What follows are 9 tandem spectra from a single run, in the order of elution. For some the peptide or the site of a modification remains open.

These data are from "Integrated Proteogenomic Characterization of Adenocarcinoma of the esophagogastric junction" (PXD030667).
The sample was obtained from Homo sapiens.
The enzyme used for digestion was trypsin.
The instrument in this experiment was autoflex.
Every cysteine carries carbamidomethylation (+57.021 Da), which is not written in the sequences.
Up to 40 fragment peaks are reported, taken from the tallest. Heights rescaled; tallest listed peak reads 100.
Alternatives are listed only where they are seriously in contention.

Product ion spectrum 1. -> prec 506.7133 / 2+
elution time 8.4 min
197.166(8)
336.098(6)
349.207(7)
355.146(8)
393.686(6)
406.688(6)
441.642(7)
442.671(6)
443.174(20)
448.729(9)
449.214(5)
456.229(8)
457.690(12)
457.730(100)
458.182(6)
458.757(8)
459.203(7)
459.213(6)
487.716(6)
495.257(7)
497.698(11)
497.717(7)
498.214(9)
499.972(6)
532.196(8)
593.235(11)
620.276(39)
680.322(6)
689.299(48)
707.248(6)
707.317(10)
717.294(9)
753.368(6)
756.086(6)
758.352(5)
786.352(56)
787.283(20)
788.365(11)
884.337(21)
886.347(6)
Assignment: KPS[+79.9663]AEMNR 98%
Molecular formula: C37H66N13O16PS
Monoisotopic mass: 1011.4209 Da
Share of listed intensity explained: 60%
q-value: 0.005
Protein match: Hematopoietic SH2 domain-containing protein (HSH2D, Q96JZ2)
Protein's organism: Homo sapiens
Precursor neutral mass: 1011.412 Da
Peak labels:
336.098 → internal PS[+79.9663]A
393.686 → y7-H3PO4++
442.671 → y7++
457.730 → p-H3PO4++
495.257 → b5-H3PO4
497.717 → p-H2O++
593.235 → b5
620.276 → y5
689.299 → y6-H3PO4
707.248 → b6-NH3
786.352 → y7-H3PO4
787.283 → y6
884.337 → y7

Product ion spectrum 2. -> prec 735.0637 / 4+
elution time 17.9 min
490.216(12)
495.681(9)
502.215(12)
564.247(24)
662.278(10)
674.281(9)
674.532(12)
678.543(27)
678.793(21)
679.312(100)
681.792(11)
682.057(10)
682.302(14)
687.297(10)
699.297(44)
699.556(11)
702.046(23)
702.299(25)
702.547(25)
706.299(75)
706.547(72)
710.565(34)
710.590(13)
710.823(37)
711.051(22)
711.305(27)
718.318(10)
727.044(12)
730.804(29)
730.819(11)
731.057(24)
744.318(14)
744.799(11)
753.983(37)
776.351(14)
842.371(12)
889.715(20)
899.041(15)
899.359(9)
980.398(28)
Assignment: KEEDS[+79.9663]HTTLHETPTTGNHYPSNHQP 25%; or KEEDSHTTLHET[+79.9663]PTTGNHYPSNHQP 20%; or KEEDSHT[+79.9663]TLHETPTTGNHYPSNHQP 5%; or KEEDSHTT[+79.9663]LHETPTTGNHYPSNHQP 5%
The peaks do not settle the modification site.
Precursor neutral mass: 2936.226 Da
Peak labels, taking the likeliest candidate:
490.216 → y8++
495.681 → b8-H2O++
502.215 → b4
564.247 → y5-H2O
662.278 → y6-NH3
679.312 → y6
699.297 → b18+++
710.565 → p-H3PO4++++
730.804 → p-NH3++++
731.057 → p-NH3++++ iso1
744.799 → b12++
842.371 → y7

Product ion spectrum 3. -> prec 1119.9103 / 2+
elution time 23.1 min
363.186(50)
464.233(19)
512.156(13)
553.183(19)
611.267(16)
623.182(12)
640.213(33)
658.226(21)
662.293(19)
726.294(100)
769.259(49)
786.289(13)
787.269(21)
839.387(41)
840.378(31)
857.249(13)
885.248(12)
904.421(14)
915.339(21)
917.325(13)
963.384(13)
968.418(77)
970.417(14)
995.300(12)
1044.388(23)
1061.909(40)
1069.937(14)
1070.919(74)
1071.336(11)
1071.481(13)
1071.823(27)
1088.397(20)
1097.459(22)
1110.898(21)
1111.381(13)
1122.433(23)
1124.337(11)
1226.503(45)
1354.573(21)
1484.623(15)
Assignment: ESES[+79.9663]DQEQEEEIDM[+15.9949]TSEK 55%; or ES[+79.9663]ESDQEQEEEIDM[+15.9949]TSEK 45%
The peaks do not settle the modification site.
Protein match: Ankyrin-2 (ANK2, Q01484)
Protein's organism: Homo sapiens
Precursor neutral mass: 2237.806 Da
Peak labels, taking the likeliest candidate:
363.186 → y3
464.233 → y4
611.267 → y5
658.226 → b6-H3PO4
662.293 → y6-CH4SO
726.294 → y6
787.269 → b7-H3PO4
857.249 → a7
885.248 → b7
904.421 → y8-CH4SO
968.418 → y8
995.300 → b8-H2O
1070.919 → p-H3PO4++
1097.459 → y9
1110.898 → p-H2O++
1111.381 → p-NH3++
1124.337 → b9-H2O
1226.503 → y10
1354.573 → y11

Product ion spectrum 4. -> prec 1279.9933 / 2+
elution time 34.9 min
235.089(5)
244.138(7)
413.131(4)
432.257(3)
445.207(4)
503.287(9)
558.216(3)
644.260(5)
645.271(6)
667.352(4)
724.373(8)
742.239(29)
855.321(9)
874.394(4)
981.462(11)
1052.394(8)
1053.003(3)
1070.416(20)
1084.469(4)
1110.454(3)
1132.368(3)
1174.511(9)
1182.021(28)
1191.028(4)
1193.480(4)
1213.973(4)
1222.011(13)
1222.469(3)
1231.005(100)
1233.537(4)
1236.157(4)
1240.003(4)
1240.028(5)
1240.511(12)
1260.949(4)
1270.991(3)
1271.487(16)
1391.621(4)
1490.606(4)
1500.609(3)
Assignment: SRS[+79.9663]ESDLSQPES[+79.9663]DEEGYALSGR 50%; or SRSES[+79.9663]DLSQPES[+79.9663]DEEGYALSGR 25%; or S[+79.9663]RSESDLSQPES[+79.9663]DEEGYALSGR 10%
The peaks do not settle the modification site.
Protein match: Probable E3 ubiquitin-protein ligase HERC1 (HERC1, Q15751)
Protein's organism: Homo sapiens
Precursor neutral mass: 2557.972 Da
Peak labels, taking the likeliest candidate:
244.138 → b2
432.257 → y4
503.287 → y5
644.260 → b6-H3PO4
742.239 → b6
855.321 → b7
981.462 → y9
1052.394 → b9-H2O
1070.416 → b9
1231.005 → p-H3PO4++
1270.991 → p-H2O++
1271.487 → p-NH3++
1391.621 → y13-H3PO4

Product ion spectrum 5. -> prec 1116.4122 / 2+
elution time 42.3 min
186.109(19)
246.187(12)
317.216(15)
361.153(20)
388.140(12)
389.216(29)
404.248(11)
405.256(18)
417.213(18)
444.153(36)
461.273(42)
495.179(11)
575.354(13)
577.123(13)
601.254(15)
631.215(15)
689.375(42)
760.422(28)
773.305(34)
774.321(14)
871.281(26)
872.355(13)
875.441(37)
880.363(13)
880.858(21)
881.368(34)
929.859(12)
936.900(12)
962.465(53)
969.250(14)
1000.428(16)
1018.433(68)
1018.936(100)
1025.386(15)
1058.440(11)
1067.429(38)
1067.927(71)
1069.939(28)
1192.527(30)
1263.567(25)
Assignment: YLS[+79.9663]ADS[+79.9663]GDADDSDADLGSAVK 60%; or Y[+79.9663]LSADS[+79.9663]GDADDSDADLGSAVK 35%
The peaks do not settle the modification site.
Protein match: Transcription termination factor 1 (TTF1, Q15361)
Protein's organism: Homo sapiens
Precursor neutral mass: 2230.810 Da
Peak labels, taking the likeliest candidate:
317.216 → y3
404.248 → y4
417.213 → b4-H3PO4
444.153 → b3
461.273 → y5
689.375 → y7
760.422 → y8
871.281 → b8-H3PO4
875.441 → y9
962.465 → y10
969.250 → b8
1067.429 → p-H3PO4++
1067.927 → p-H3PO4++ iso1
1192.527 → y12
1263.567 → y13

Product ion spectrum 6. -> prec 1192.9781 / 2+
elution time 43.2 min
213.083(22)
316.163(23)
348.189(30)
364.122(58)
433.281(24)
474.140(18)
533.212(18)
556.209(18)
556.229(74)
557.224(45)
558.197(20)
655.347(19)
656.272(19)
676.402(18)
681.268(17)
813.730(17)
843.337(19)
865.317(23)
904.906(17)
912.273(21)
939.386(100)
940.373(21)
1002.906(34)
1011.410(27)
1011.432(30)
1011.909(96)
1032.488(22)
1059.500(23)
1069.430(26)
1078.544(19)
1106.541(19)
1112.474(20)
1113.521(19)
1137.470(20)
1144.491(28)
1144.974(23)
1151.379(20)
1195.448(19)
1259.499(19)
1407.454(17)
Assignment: S[+79.9663]PVPDVEDPATEEPGESFCDK 60%
Precursor neutral mass: 2383.942 Da
Peak labels:
364.122 → b3
558.197 → b5-H2O
656.272 → y5
939.386 → y8
1002.906 → y18-NH3++
1011.410 → y18++
1069.430 → b10-H2O

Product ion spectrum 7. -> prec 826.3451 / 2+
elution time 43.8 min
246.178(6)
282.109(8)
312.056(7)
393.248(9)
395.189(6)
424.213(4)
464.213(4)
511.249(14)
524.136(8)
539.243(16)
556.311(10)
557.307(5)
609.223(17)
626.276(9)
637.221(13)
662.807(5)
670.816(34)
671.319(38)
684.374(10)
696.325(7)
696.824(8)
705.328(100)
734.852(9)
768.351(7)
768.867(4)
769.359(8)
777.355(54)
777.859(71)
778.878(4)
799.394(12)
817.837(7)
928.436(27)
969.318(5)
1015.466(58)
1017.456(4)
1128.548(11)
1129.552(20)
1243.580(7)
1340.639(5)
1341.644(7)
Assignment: SGS[+79.9663]PDLSEDQYFVK 95%
Molecular formula: C69H103N16O29P
Monoisotopic mass: 1650.6814 Da
Share of listed intensity explained: 82%
Protein match: GRB2-associated and regulator of MAPK protein 1 (GAREM1, Q9H706)
Protein's organism: Homo sapiens
Precursor neutral mass: 1650.676 Da
Peak labels:
246.178 → y2
312.056 → b3
393.248 → y3
524.136 → b5
539.243 → b6-H3PO4
556.311 → y4
609.223 → a6
626.276 → b7-H3PO4
637.221 → b6
670.816 → y11++
671.319 → y11++ iso1
684.374 → y5
705.328 → y12-H3PO4++
777.355 → p-H3PO4++
777.859 → p-H3PO4++ iso1
799.394 → y6
817.837 → p-NH3++
928.436 → y7
1015.466 → y8
1128.548 → y9
1243.580 → y10
1340.639 → y11
1341.644 → y11 iso1

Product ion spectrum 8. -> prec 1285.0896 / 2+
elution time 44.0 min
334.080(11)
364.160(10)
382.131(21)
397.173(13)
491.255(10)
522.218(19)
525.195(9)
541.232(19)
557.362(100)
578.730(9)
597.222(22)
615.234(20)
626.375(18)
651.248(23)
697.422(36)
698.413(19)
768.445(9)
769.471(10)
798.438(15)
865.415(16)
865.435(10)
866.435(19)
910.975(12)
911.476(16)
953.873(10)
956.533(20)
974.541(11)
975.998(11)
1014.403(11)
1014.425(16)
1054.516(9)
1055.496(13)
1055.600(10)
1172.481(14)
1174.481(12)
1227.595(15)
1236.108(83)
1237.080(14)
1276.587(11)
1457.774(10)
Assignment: SSSSSSQPEHSAMLVSTAAS[+79.9663]PSLIK 90%
Molecular formula: C103H174N29O43PS
Monoisotopic mass: 2568.1779 Da
Share of listed intensity explained: 56%
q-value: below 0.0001
Protein match: Lamina-associated polypeptide 2, isoform alpha (TMPO, P42166)
Protein's organism: Homo sapiens
Precursor neutral mass: 2568.165 Da
Peak labels:
364.160 → internal PEH
557.362 → y5
626.375 → y6-H3PO4
651.248 → b7
697.422 → y7-H3PO4
768.445 → y8-H3PO4
866.435 → y8
910.975 → y18-H3PO4++
911.476 → y18-H3PO4++ iso1
956.533 → y10-H3PO4
1014.403 → b10
1054.516 → y10
1055.600 → y11-H3PO4
1172.481 → b12
1236.108 → p-H3PO4++
1276.587 → p-NH3++
1457.774 → y15-H3PO4

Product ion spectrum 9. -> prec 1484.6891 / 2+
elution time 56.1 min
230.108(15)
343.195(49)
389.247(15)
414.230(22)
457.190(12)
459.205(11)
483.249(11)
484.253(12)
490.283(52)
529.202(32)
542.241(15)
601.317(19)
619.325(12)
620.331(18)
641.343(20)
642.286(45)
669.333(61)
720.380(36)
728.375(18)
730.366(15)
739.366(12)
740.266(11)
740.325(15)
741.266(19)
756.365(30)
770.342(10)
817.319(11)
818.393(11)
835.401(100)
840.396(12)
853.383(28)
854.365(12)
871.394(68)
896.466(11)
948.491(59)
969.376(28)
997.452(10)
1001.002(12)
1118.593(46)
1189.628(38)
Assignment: TQLASWS[+79.9663]DPTEETGPVAGILDTETLEK 45%; or TQLAS[+79.9663]WSDPTEETGPVAGILDTETLEK 25%; or TQLASWSDPTEET[+79.9663]GPVAGILDTETLEK 20%
The peaks do not settle the modification site.
Protein match: Plectin (PLEC, Q15149)
Protein's organism: Homo sapiens
Precursor neutral mass: 2967.364 Da
Peak labels, taking the likeliest candidate:
343.195 → b3
389.247 → y3
414.230 → b4
457.190 → internal PTEE
459.205 → internal LDTE
483.249 → b5-H2O
490.283 → y4
601.317 → y5-H2O
619.325 → y5
669.333 → b6-H2O
720.380 → y6
756.365 → b7-H3PO4
818.393 → y7-NH3
835.401 → y7
871.394 → b8-H3PO4
948.491 → y8
969.376 → b8
1118.593 → y10
1189.628 → y11